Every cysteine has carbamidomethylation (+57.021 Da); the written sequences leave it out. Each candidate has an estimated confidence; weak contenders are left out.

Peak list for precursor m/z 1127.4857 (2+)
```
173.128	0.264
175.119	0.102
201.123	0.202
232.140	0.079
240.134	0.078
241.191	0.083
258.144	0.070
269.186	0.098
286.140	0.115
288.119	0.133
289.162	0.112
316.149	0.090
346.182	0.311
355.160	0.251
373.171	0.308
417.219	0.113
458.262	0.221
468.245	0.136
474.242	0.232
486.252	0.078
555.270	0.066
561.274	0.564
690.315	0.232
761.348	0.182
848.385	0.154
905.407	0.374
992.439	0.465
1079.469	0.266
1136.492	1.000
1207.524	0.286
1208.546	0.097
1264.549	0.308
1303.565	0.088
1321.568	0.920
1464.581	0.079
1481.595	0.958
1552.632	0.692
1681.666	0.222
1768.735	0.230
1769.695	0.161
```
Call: SLDGLSEACGGAGSSGSAESGAGGGR, probability 0.99
Intensity explained: 94%
Bonds covered: 24 of 25
Neutral mass: 2252.957 Da
Order not fixed by the main ion series: S1-L2
Fragment ions:
1136.492 → y14
1481.595 → y18
1321.568 → y17
1552.632 → y19
561.274 → y7
992.439 → y12
905.407 → y11
346.182 → y4
373.171 → b4
1264.549 → y16
1207.524 → y15
1079.469 → y13
173.128 → a2
355.160 → b4-H2O
690.315 → y8
474.242 → y6
1681.666 → y20
458.262 → a5
201.123 → b2
761.348 → y9
848.385 → y10
468.245 → b5-H2O
288.119 → internal-SEA
286.140 → internal-LDG
417.219 → y5
289.162 → y3
175.119 → y1
316.149 → b3
1303.565 → y17-H2O
232.140 → y2
1464.581 → y18-NH3
240.134 → internal-GLS-H2O
486.252 → b5
258.144 → internal-GLS
555.270 → b6-H2O

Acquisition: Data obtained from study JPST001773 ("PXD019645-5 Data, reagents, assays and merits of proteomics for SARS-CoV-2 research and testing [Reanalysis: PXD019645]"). Protease: trypsin. Instrument for these spectra: Orbitrap Fusion Lumos.